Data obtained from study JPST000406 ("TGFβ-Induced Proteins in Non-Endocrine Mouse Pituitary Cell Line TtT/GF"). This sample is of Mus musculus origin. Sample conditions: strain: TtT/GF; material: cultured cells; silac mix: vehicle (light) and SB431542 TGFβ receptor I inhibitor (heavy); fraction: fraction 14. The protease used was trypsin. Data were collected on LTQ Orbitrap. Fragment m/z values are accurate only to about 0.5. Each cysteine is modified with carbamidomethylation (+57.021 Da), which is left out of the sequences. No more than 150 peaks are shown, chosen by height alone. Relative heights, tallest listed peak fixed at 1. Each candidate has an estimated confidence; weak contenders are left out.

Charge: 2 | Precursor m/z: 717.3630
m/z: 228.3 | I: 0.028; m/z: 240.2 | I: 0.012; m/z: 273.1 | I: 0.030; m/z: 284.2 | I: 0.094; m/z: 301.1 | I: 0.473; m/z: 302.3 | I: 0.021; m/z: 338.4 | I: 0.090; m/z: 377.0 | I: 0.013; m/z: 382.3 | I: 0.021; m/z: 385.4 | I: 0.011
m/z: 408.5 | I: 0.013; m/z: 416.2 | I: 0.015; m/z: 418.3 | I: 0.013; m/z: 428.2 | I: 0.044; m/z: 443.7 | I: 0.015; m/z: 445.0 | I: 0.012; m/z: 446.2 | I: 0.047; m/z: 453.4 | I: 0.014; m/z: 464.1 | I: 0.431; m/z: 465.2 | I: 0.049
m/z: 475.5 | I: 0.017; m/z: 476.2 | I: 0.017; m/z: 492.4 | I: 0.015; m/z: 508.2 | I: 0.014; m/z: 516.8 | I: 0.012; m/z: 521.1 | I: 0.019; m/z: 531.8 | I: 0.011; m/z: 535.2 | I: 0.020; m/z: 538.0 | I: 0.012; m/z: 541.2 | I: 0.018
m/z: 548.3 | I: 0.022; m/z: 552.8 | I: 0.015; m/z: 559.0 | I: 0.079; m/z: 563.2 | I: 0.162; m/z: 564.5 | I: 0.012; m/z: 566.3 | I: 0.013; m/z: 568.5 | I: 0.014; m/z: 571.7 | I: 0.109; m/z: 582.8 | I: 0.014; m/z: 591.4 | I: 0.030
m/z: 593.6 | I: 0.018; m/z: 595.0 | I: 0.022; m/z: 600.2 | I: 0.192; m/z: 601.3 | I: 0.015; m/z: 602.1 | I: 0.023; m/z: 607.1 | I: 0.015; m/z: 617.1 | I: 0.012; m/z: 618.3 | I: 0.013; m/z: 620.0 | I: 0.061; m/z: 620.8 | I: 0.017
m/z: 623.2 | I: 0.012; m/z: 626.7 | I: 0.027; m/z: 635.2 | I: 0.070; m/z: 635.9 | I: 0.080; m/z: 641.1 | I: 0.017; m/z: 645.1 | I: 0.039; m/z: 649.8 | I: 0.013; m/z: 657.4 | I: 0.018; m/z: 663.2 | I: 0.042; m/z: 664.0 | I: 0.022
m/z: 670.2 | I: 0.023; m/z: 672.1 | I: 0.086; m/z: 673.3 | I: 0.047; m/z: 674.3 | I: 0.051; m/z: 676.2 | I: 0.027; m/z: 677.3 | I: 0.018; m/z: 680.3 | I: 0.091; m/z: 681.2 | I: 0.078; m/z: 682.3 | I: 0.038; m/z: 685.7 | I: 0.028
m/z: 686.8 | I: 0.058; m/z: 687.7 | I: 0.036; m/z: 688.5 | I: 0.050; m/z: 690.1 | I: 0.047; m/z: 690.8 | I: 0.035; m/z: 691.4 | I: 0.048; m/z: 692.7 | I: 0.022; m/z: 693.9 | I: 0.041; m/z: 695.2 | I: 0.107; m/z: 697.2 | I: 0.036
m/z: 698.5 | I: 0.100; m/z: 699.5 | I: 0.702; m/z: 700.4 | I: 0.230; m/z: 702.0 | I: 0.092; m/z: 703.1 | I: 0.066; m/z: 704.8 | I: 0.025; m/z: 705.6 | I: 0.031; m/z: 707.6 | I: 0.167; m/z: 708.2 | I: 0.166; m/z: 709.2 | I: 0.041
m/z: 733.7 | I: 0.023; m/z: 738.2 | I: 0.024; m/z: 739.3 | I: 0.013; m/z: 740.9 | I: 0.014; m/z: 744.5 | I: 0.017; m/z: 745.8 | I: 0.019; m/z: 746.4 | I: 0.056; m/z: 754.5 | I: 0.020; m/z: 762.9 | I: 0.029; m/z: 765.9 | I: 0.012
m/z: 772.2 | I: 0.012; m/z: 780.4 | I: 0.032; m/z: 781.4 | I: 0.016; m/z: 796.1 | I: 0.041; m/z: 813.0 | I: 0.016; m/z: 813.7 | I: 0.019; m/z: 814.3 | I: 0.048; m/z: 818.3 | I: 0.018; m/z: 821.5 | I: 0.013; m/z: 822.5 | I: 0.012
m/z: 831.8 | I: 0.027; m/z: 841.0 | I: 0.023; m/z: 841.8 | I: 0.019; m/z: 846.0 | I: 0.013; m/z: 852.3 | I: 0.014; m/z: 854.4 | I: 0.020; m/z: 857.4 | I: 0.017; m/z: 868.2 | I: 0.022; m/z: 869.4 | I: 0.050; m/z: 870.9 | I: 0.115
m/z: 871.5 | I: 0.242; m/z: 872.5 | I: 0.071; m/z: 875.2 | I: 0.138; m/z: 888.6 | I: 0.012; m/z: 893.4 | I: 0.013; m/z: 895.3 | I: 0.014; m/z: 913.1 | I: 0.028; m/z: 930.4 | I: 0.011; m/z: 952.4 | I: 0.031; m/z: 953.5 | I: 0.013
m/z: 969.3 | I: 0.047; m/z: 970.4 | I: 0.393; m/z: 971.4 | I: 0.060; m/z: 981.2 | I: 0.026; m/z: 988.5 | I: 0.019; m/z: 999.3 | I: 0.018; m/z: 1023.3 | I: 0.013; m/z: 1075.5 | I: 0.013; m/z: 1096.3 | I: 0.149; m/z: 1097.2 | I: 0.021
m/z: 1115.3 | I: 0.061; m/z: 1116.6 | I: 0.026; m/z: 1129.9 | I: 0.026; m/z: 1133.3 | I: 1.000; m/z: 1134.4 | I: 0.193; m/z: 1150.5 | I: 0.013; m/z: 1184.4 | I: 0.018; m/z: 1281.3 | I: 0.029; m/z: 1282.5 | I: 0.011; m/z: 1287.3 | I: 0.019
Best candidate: YHYVGTFLDGQK[Label:13C(6)]
Reliability: 99%
Modified residues: a heavy SILAC label on K12; Calculated monoisotopic mass: 1432.7082 Da; Intensity explained: 43%; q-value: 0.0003; Protein: Peptidyl-prolyl cis-trans isomerase FKBP9 (Fkbp9, Q9Z247)
Explained peaks: 338.4 [y3 +GQK[Label:13C(6)]]; 814.3 [y7]; 871.5 [y8 +G]; 970.4 [y9 +V]; 1133.3 [y10 +Y]; 301.1 [b2 +YH]; 464.1 [b3 +Y]; 563.2 [b4 +V]; 1096.3 [b9]; 548.3 [y5-H2O]; 695.2 [y6-H2O]; 854.4 [y8-NH3]; 952.4 [y9-H2O]; 446.2 [b3-H2O]; 602.1 [b5-H2O]; 273.1 [a2]; 708.2 [precursor-H2O 2+]; 465.2 [b3 13C]; 872.5 [y8 13C]; 953.5 [y9-H2O 13C]; 971.4 [y9 13C]; 1097.2 [b9 13C]; 1134.4 [y10 13C]